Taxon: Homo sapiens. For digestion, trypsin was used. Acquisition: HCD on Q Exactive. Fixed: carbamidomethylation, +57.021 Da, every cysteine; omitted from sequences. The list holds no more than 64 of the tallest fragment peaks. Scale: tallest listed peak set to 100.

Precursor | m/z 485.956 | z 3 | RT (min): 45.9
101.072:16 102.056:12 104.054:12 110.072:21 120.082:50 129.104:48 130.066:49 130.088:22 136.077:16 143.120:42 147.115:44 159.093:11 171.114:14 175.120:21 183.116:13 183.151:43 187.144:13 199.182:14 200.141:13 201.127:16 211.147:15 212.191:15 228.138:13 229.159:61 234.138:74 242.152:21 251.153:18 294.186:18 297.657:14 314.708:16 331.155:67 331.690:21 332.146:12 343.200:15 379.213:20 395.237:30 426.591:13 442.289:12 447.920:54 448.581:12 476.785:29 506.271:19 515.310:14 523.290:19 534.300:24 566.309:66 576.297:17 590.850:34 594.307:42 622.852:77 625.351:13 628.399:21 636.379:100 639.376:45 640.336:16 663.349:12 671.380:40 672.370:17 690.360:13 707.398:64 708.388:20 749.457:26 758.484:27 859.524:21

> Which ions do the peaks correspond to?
{"147.12": "y1", "294.19": "y2", "395.24": "y3", "523.29": "y4", "636.38": "y5", "749.46": "y6", "251.15": "b2", "379.21": "b3", "594.31": "b5", "297.66": "b5++", "707.40": "b6", "129.10": "y1-H2O", "130.09": "y1-NH3", "506.27": "y4-NH3", "576.30": "b5-H2O", "690.36": "b6-NH3", "566.31": "a5", "343.20": "internal LQT", "101.07": "Q immonium", "110.07": "H immonium", "120.08": "F immonium"}

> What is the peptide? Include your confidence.
IHQTNLILQTFK
Confidence: near certain, 99%

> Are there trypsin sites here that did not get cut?
It has none.

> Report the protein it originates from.
Programmed cell death protein 10 (PDCD10, Q9BUL8), residues 198 to 209.